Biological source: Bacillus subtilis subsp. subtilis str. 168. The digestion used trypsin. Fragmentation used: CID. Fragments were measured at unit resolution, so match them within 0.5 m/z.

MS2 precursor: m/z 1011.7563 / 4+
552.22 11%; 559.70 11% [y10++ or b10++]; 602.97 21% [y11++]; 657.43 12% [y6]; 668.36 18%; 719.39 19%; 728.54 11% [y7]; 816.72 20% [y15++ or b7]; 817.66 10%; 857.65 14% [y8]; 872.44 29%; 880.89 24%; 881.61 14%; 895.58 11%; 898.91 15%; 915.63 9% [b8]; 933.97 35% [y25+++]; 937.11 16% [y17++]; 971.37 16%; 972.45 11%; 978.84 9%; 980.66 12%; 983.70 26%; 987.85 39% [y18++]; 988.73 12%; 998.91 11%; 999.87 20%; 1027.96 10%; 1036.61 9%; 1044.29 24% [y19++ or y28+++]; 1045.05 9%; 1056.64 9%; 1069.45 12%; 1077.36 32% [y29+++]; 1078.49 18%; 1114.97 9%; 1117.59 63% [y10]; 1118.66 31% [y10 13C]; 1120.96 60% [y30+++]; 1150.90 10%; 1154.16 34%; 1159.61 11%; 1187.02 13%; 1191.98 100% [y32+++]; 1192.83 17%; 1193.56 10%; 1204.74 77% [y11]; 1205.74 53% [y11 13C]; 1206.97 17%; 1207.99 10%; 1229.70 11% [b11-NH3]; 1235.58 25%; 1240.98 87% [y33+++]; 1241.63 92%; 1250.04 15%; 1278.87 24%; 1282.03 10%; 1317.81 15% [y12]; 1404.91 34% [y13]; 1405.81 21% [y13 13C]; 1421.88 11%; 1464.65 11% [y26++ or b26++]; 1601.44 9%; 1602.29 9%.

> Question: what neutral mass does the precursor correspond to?
4042.996 Da, which is the difference m/z − 1.00728 multiplied by 4.

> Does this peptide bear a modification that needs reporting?
No, there is none to report.

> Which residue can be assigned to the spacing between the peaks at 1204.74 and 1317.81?
Observed 113.07, residue mass 113.08, matched to leucine or isoleucine (L/I).

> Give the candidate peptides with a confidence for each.
NPLFNVMVTTENPDKEQLTLQNLSISPYEAHQGTSK (99%)